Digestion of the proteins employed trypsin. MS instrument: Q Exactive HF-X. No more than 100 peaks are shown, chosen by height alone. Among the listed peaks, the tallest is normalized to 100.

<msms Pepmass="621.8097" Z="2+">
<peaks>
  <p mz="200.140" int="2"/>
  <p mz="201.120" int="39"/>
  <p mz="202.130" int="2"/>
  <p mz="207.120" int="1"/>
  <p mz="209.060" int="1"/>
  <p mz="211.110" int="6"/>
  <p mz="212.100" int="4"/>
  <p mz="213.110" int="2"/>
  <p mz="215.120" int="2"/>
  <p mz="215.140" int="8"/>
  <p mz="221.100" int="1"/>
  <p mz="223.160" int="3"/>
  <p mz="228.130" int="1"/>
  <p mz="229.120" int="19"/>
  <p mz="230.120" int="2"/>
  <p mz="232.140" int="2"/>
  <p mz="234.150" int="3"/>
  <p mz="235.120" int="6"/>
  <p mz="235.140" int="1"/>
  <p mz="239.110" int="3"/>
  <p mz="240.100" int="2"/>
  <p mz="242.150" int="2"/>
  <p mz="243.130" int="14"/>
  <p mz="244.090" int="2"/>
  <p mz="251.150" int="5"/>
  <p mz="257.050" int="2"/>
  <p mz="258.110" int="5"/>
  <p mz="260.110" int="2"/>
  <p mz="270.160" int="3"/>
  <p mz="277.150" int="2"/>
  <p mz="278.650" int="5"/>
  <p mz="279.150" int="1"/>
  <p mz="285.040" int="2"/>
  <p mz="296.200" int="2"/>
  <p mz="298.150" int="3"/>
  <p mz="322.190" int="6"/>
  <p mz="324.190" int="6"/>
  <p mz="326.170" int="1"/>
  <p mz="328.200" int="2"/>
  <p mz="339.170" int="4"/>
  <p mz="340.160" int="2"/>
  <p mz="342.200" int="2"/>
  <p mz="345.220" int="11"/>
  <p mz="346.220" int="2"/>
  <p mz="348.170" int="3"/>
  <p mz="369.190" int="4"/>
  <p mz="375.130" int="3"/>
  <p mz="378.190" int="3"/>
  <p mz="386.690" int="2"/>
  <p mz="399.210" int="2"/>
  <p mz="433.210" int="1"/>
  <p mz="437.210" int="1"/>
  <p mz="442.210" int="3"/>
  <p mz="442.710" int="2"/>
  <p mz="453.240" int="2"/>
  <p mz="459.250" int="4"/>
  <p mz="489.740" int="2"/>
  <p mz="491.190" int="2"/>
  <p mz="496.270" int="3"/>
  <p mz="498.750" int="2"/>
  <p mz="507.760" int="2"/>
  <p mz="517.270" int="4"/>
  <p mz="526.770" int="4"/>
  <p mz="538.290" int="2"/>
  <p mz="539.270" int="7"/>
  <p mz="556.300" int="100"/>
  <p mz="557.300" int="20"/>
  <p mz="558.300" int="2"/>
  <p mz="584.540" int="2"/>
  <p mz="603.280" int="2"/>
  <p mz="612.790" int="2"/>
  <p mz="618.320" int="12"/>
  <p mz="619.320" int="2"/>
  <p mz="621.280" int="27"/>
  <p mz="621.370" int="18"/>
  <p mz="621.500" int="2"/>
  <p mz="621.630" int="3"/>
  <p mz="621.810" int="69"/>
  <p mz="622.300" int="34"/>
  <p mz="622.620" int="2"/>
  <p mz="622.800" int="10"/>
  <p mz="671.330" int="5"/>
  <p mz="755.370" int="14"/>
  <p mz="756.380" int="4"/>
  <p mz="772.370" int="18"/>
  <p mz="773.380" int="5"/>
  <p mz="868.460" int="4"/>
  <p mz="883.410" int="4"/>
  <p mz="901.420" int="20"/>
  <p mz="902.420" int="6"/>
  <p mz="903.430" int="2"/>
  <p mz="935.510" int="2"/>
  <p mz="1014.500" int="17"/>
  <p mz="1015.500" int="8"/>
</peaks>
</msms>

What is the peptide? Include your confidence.
1. EVLETDPHFR, probability 0.99

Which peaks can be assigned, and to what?
201.120 a(2) | 211.110 b(2)-H2O | 229.120 b(2) | 235.120 internal-PH | 322.190 y(2) | 324.190 b(3)-H2O | 342.200 b(3) | 386.690 y(6)++ | 442.210 y(7)-H2O++ | 442.710 y(7)-H2O++ 13C | 453.240 b(4)-H2O | 459.250 y(3) | 498.750 y(8)-H2O++ | 507.760 y(8)++ | 538.290 y(4)-H2O | 539.270 y(4)-NH3 | 556.300 y(4) | 557.300 y(4) 13C | 558.300 y(4) 13C2 | 621.810 p++ | 671.330 y(5) | 772.370 y(6) | 773.380 y(6) 13C | 883.410 y(7)-H2O | 901.420 y(7) | 902.420 y(7) 13C | 903.430 y(7) 13C2 | 1014.500 y(8) | 1015.500 y(8) 13C